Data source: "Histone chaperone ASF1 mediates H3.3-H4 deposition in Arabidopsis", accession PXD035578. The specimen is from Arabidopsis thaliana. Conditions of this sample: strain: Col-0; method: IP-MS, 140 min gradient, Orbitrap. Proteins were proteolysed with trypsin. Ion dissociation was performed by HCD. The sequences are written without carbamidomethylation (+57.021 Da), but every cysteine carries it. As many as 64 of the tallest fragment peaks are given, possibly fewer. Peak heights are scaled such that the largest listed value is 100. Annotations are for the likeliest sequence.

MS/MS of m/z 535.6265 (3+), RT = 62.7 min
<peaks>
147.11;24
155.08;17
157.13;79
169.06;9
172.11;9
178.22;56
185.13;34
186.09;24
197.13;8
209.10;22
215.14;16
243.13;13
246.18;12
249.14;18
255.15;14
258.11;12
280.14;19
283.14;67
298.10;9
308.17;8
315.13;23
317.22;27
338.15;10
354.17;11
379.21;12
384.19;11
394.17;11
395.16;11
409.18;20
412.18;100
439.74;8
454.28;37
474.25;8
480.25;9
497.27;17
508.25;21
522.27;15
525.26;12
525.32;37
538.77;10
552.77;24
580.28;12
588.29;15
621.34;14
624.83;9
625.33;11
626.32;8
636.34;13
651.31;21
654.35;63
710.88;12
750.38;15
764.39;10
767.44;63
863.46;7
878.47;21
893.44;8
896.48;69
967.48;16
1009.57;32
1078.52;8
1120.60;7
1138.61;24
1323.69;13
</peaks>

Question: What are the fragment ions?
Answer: 147.11 -> y1 | 155.08 -> internal-PG | 157.13 -> a2 | 185.13 -> b2 | 186.09 -> internal-GQ | 209.10 -> internal-AH | 215.14 -> internal-EI-CO | 243.13 -> internal-EI | 246.18 -> y2 | 258.11 -> internal-QE | 280.14 -> internal-AHA | 283.14 -> internal-PGQ | 308.17 -> internal-HAV | 315.13 -> internal-GQE | 317.22 -> y3 | 338.15 -> internal-EAH | 379.21 -> internal-AHAV | 409.18 -> internal-EAHA | 412.18 -> internal-PGQE | 439.74 -> y8-H2O 2+ | 454.28 -> y4 | 474.25 -> y13 3+ | 525.26 -> internal-PGQEI | 525.32 -> y5 | 624.83 -> y11-H2O 2+ | 625.33 -> y11-NH3 2+ | 636.34 -> y6-H2O | 710.88 -> y13 2+ | 767.44 -> y7 | 878.47 -> y8-H2O | 896.48 -> y8 | 1009.57 -> y9 | 1120.60 -> y10-H2O | 1138.61 -> y10 | 1323.69 -> y12

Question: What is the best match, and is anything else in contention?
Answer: LAPGQEIELEAHAVK
Match confidence: 99%
Other candidates: none close